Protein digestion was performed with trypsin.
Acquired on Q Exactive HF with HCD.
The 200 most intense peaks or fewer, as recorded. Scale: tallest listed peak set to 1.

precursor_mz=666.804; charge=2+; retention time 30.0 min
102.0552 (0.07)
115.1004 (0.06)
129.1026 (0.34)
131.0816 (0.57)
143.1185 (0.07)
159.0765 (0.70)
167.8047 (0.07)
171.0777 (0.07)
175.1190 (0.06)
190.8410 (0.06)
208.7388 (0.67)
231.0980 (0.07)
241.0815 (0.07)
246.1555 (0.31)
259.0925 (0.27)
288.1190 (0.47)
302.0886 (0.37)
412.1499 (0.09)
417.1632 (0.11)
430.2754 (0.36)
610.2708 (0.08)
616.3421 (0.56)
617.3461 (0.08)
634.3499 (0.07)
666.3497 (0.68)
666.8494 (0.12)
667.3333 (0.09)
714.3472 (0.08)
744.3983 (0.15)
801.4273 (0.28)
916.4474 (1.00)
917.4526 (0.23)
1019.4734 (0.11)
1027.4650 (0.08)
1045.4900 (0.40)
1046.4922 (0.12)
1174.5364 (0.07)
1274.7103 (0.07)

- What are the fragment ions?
  175.12 is y1+ +R, 246.16 is y2+ +A, 430.28 is y4+ +AL, 616.34 is y6+ +GE, 744.40 is y7+ +Q, 801.43 is y8+ +G, 916.45 is y9+ +N[+0.9840], 1045.49 is y10+ +E, 1174.54 is y11+ +E, 159.08 is b2+ +SA, 288.12 is b3+ +E, 417.16 is b4+ +E, 131.08 is a2+, 231.10 is int EE-CO, 241.08 is int EE-H2O, 259.09 is int EE, 102.06 is imm(E), 617.35 is y6+ isotope, 917.45 is y9+ isotope, 1046.49 is y10+ isotope

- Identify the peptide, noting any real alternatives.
  SAEEN[+0.9840]GQGEALAR (confidence 98%)

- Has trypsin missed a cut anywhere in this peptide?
  No, none.